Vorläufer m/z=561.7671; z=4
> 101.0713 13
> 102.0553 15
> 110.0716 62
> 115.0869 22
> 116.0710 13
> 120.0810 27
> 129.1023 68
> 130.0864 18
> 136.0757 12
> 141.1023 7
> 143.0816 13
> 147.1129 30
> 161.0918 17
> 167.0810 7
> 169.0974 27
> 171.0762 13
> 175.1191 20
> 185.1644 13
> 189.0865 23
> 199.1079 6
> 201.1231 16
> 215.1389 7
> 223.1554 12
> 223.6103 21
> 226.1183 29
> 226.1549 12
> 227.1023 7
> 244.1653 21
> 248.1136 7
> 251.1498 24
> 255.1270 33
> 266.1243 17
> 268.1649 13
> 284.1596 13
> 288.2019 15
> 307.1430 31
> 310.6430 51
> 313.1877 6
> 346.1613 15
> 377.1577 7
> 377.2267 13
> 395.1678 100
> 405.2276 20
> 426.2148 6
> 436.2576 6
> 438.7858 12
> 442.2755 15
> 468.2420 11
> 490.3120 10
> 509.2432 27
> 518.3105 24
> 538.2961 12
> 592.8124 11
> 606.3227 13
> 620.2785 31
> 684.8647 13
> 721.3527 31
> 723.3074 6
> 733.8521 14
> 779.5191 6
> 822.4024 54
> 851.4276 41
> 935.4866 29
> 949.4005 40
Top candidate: HGAEPQASPAVHLPESPQS(+79.97)PK - fair, 75% / HGAEPQASPAVHLPES(+79.97)PQSPK - speculative, 25%
These differ only in where the modification sits.
Protein's organism: Homo sapiens
Peak identities (first sequence): 147.1129 is y1 +K, 244.1653 is y2 +P, 723.3074 is y6, 949.4005 is y8 +PE, 733.8521 is y13(2+), 266.1243 is b3 +HGA, 395.1678 is b4 +E, 620.2785 is b6 +PQ, 310.6430 is b6(2+), 346.1613 is b7(2+) +A, 129.1023 is y1-H2O, 130.0864 is y1-NH3, 226.1549 is y2-H2O, 313.1877 is y3-H3PO4, 538.2961 is y5-H3PO4, 851.4276 is y8-H3PO4, 426.2148 is y8-H3PO4(2+), 684.8647 is y13-H3PO4(2+), 248.1136 is b3-H2O, 377.1577 is b4-H2O, 268.1649 is int(PAV), 405.2276 is int(PAVH), 518.3105 is int(PAVHL), 101.0713 is imm(Q), 102.0553 is imm(E), 110.0716 is imm(H)

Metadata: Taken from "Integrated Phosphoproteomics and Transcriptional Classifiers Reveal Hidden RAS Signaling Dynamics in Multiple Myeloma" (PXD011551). The sample was prepared from Homo sapiens. Sample conditions: health: multiple myeloma; strain: MM.1S; extract: phosphopeptide enrichment (Fe3+-IMAC). Proteolytic enzyme: trypsin. Fragmentation was carried out by HCD, with Q Exactive Plus as the instrument.